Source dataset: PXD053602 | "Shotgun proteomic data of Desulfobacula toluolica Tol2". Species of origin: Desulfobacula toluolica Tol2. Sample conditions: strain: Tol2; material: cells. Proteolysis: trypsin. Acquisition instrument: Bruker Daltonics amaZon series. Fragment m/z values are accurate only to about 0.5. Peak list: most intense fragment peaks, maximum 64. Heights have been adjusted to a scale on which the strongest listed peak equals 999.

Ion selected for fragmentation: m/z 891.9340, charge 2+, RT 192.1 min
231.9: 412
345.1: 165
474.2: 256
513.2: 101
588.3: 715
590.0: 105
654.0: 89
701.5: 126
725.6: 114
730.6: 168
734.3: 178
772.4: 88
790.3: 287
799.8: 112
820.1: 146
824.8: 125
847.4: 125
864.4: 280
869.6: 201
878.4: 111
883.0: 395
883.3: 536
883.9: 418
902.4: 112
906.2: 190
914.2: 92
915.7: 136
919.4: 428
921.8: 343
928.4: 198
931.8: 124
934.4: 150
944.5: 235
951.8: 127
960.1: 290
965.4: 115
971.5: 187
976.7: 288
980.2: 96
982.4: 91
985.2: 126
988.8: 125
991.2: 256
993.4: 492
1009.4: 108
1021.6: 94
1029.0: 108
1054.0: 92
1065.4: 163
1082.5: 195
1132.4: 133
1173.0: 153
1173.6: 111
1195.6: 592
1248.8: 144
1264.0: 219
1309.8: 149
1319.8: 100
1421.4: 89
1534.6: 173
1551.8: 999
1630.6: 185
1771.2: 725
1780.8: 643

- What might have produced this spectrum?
  TDALELFEYLNELGR [very high]

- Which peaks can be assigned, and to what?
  {"y2": 231.9, "y3": 345.1, "y4": 474.2, "y5": 588.3, "y6": 701.5, "y7": 864.4, "y8": 993.4, "b7": 790.3, "b8": 919.4, "b9": 1082.5, "b10": 1195.6, "b13": 1551.8, "y7-NH3": 847.4, "b7-H2O": 772.4, "b13-NH3": 1534.6, "p-H2O^2": 883.3, "p-NH3^2": 883.9}